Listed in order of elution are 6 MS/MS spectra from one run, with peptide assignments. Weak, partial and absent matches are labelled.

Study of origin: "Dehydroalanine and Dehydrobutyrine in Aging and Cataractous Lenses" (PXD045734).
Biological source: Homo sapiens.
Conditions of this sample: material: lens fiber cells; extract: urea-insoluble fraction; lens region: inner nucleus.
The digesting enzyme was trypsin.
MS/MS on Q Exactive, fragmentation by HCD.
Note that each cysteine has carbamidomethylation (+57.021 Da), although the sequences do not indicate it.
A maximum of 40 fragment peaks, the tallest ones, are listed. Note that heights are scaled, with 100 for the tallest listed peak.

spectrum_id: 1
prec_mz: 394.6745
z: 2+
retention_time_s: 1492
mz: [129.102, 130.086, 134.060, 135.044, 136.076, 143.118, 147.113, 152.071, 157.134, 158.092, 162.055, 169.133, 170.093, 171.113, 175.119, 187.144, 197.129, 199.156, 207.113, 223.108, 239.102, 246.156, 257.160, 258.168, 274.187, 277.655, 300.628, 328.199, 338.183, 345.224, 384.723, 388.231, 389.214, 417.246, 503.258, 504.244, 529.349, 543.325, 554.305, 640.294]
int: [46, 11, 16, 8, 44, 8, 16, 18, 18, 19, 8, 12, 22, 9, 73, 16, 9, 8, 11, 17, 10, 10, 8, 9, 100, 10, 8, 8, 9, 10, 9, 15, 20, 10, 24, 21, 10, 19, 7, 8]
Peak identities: -
Candidates: not identified
Precursor neutral mass: 787.334 Da

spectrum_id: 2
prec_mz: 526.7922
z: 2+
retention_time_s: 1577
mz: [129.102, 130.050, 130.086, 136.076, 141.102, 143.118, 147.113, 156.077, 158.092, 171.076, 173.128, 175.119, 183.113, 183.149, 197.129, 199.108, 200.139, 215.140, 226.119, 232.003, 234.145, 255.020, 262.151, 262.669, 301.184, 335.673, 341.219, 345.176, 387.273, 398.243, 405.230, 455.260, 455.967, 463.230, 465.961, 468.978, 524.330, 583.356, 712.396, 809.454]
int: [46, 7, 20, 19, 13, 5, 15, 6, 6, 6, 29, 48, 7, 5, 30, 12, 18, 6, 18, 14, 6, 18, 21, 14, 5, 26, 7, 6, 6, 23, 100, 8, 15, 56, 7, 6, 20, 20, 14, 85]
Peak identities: -
Candidates: no peptide assigned
Precursor neutral mass: 1051.570 Da

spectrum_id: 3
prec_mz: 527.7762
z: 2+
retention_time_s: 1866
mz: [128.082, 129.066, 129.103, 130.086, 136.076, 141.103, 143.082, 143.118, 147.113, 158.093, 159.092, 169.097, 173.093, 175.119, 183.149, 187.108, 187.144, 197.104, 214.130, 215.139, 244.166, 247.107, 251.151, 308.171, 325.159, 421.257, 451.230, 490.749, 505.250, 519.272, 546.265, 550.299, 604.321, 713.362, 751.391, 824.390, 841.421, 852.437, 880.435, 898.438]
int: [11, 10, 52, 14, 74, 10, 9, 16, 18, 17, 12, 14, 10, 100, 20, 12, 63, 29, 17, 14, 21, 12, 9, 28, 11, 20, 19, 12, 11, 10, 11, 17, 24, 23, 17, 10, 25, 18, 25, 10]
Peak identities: 175.119: y1 +R | 451.230: y3 +FE | 550.299: y4 +V | 713.362: y5 +Y | 841.421: y6 +Q | 214.130: b2 +GR | 505.250: b4 +QY | 604.321: b5 +V | 751.391: b6 +F | 880.435: b7 +E | 158.093: y1-NH3 | 824.390: y6-NH3 | 490.749: y7-NH3 2+ | 197.104: b2-NH3 | 325.159: b3-NH3 | 852.437: a7 | 136.076: Y immonium
Candidates:
1. GRQYVFER, probability 99%
Mass error: +2.2 ppm
Intensity explained: 53%
Protein match: Beta-crystallin B3 (CRYBB3, P26998)
Precursor neutral mass: 1053.538 Da

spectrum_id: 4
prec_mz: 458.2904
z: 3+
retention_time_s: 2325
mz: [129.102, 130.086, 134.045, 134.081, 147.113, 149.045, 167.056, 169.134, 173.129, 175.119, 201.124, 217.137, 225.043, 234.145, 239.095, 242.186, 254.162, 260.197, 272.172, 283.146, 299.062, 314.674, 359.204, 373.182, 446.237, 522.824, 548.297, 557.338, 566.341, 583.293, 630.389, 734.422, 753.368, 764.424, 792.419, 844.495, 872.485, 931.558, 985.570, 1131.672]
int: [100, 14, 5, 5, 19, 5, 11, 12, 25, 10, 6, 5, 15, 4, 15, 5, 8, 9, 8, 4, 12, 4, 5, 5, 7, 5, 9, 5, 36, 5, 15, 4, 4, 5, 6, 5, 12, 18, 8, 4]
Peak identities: 147.113: y1 +K | 260.197: y2 +L | 931.558: y8 | 522.824: y9 2+ +I | 1131.672: y10 +S | 566.341: y10 2+ | 630.389: y11 2+ +K | 242.186: b2 +LK | 557.338: b10 2+ | 129.102: y1-H2O | 130.086: y1-NH3 | 373.182: internal-SER
Candidates:
1. LKSISERLSVLK, probability 99%
Mass error: +3.2 ppm
Intensity explained: 51%
Protein match: Lens fiber major intrinsic protein (MIP, P30301)
Precursor neutral mass: 1371.849 Da
Another precursor seems to contribute: RPFFPFHSPSR/3 at m/z 458.91, with 175.119: y1 | 254.162: b2 | 359.204: y3 | 446.237: y4 | 548.297: b4 | 583.293: y5 | 792.419: b6

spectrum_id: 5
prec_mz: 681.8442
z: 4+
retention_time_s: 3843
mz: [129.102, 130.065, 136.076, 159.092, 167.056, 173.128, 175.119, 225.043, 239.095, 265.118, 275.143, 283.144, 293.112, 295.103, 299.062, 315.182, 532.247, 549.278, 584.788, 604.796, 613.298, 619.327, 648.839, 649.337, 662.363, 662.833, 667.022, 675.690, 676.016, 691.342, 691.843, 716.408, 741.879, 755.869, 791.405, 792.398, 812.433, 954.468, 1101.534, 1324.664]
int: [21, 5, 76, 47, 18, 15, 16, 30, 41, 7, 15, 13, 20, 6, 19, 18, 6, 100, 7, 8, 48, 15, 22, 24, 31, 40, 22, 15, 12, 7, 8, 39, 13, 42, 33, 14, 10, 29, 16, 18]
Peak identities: -
Candidates: not identified
Precursor neutral mass: 2723.348 Da

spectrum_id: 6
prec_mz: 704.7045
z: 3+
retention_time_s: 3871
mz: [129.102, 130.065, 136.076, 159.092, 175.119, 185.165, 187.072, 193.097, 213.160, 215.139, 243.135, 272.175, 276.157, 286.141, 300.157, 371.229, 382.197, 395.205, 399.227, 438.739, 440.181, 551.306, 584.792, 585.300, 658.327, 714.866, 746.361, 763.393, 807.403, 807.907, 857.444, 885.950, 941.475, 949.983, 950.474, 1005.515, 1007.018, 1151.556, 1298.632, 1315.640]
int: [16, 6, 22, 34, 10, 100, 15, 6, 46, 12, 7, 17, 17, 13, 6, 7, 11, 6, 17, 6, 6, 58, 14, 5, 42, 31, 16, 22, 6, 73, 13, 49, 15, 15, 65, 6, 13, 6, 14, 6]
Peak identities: -
Candidates: none found
Precursor neutral mass: 2111.092 Da